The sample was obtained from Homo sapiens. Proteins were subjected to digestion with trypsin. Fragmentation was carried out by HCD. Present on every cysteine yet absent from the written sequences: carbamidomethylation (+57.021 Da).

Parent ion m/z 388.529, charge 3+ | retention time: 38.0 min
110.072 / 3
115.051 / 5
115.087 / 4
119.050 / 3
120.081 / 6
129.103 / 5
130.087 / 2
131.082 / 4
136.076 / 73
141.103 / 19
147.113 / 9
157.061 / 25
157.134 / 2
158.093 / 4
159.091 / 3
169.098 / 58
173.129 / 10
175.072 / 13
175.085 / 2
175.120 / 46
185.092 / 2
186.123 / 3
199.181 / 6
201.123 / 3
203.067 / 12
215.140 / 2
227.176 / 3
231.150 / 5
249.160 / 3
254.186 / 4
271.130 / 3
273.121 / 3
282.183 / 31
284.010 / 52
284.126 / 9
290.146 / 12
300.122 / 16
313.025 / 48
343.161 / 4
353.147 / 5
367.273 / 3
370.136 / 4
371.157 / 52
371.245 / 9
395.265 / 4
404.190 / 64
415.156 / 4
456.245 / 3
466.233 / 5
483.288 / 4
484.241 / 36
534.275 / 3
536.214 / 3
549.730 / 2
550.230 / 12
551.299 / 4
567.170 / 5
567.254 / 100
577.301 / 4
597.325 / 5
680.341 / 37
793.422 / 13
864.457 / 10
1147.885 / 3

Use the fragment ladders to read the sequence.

The precursor at m/z 388.529, charge 3+, has a neutral mass of 1162.565 Da.

Starting from water plus a proton (19.018), the y series reads from the C-terminus:
y1 175.120: +156.102 = R
y2 290.146: +115.026 = D
y3 404.190: +114.044 = N
y4 567.254: +163.064 = Y
y5 680.341: +113.087 = L/I
y6 793.422: +113.081 = L/I
y7 864.457: +71.035 = A
Final y -> MH+: 299.12 = an unassigned stretch

b fragments, read from the N-terminus, starting with one proton (1.007):
b2 203.067: +202.060 = a gap (could be A + M, or D + S, in either order)
b3 300.122: +97.055 = P
b4 371.157: +71.035 = A
b5 484.241: +113.084 = L/I
b6 597.325: +113.084 = L/I

These singly charged ions give only part of the sequence: [202.060 Da]PALLYNDR. Leu and Ile weigh the same, so both are written L.

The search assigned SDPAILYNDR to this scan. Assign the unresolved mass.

SD weighs 202.059, for the gap of 202.060.
The peptide's calculated mass is 1162.562 Da.

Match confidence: firm, 99%
Matched peaks: y1 (175.120); y2 (290.146); y3 (404.190); y4 (567.254); y5 (680.341); y6 (793.422); y7 (864.457); b2 (203.067); b3 (300.122); b4 (371.157); b5 (484.241); b6 (597.325); y1-NH3 (158.093); y2-NH3 (273.121); y4-NH3 (550.230); b4-H2O (353.147); b5-H2O (466.233); a2 (175.072); a4 (343.161); a5 (456.245); int(PA-CO) (141.103); int(PA) (169.098); int(IL-CO) (199.181); int(IL) (227.176); int(PAI) (282.183); int(DPA) (284.126); int(PAIL) (395.265); immonium Y (136.076)